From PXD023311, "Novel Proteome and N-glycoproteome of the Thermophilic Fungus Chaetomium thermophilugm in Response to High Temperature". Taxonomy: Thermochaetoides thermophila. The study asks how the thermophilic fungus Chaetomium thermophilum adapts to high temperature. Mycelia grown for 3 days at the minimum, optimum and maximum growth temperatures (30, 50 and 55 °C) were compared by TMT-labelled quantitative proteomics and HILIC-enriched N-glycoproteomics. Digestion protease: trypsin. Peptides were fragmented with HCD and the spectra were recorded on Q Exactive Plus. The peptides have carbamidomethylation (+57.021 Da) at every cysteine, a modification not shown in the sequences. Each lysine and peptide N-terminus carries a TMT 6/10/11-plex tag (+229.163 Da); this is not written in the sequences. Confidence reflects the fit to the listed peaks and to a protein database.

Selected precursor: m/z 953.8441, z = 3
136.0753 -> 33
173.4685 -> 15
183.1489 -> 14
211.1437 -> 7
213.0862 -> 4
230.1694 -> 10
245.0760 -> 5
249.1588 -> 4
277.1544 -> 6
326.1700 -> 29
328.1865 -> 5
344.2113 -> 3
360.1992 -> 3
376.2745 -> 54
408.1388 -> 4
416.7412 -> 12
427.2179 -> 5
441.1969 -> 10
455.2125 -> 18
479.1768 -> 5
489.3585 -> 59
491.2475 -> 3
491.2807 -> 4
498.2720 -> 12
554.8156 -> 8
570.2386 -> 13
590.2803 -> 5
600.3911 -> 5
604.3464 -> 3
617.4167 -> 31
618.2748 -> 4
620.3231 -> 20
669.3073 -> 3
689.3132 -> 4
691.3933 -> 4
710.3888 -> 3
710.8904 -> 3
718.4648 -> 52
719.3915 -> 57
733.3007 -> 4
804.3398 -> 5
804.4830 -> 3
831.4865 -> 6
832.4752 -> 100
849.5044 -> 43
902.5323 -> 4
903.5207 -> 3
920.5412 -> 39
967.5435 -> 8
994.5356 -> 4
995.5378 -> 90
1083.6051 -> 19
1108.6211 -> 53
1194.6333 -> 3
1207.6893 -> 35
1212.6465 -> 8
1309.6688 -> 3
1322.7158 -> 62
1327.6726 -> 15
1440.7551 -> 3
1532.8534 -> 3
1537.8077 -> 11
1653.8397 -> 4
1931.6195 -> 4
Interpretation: NFEVLYLVDPIDEYAMTQLK, secure, 99%
Modifications: only the fixed ones; Precursor mass error: -2.7 ppm; Explained intensity: 91%
Peak annotations: 832.4752: b5, 995.5378: b6, 1322.7158: b9, 489.3585: y2, 719.3915: b4, 376.2745: y1, 1108.6211: b7, 718.4648: y4, 849.5044: y5, 920.5412: y6, 1207.6893: b8, 136.0753: Y immonium, 617.4167: y3, 326.1700: internal DPI, 620.3231: b3, 1083.6051: y7, 455.2125: internal PIDE, 1327.6726: y9, 183.1489: internal PI-CO, 416.7412: y5-NH3^2+, 1537.8077: y11, 441.1969: internal DPID, 230.1694: tag ion, 1212.6465: y8, 967.5435: a6, 211.1437: internal PI, 831.4865: y5-H2O, 277.1544: internal LY, 328.1865: internal LVD, 245.0760: internal DE, 479.1768: internal DEYA, 600.3911: y3-NH3, 213.0862: internal DP, 249.1588: internal LY-CO, 691.3933: a4, 408.1388: internal DEY, 902.5323: y6-H2O, 491.2807: b2, 618.2748: internal PIDEY, 689.3132: internal PIDEYA, 491.2475: internal YLVD, 344.2113: b1, 1440.7551: y10, 1194.6333: y8-H2O, 804.4830: a5, 903.5207: y6-NH3, 1532.8534: b11, 1309.6688: y9-H2O